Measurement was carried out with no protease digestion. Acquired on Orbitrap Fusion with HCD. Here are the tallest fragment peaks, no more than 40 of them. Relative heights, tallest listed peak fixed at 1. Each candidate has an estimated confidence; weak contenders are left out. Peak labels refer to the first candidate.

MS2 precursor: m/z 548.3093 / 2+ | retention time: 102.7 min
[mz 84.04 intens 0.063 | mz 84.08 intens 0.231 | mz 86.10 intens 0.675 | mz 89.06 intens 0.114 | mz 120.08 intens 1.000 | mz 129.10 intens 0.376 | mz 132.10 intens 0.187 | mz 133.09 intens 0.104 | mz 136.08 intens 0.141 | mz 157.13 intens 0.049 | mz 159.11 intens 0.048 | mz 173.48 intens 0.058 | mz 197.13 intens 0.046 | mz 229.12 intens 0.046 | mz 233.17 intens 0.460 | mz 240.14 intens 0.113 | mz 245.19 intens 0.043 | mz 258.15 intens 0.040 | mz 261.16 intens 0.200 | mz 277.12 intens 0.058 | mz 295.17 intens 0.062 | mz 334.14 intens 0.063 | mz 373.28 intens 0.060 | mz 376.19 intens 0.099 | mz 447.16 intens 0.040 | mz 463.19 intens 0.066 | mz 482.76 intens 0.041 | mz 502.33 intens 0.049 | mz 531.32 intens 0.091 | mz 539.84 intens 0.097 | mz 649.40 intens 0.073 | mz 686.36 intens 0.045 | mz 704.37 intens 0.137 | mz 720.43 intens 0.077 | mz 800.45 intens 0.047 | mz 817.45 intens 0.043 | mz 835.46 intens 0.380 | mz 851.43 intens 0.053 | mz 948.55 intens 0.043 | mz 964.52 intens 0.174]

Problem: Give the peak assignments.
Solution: 120.08 imm(F), 86.10 imm(L/I), 233.17 a2, 835.46 y7, 84.08 imm(K-NH3), 261.16 b2, 132.10 y1, 964.52 b8, 240.14 internal EK-H2O, 376.19 b3, 720.43 y6, 649.40 y5, 463.19 internal DAFE, 84.04 imm(E-H2O), 334.14 internal DAF, 373.28 y3, 277.12 internal FE, 851.43 b7, 502.33 y4, 229.12 internal LD, 245.19 y2, 817.45 y7-H2O, 948.55 y8, 482.76 b8^2, 258.15 internal EK

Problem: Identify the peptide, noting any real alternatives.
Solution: FLDAFEKLL
Chance of being right: 0.99

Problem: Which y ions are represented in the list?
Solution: y1, y2, y3, y4, y5, y6, y7 and y8.

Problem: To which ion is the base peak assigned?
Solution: You are looking at imm(F) at m/z 120.08, which corresponds to the immonium ion of phenylalanine.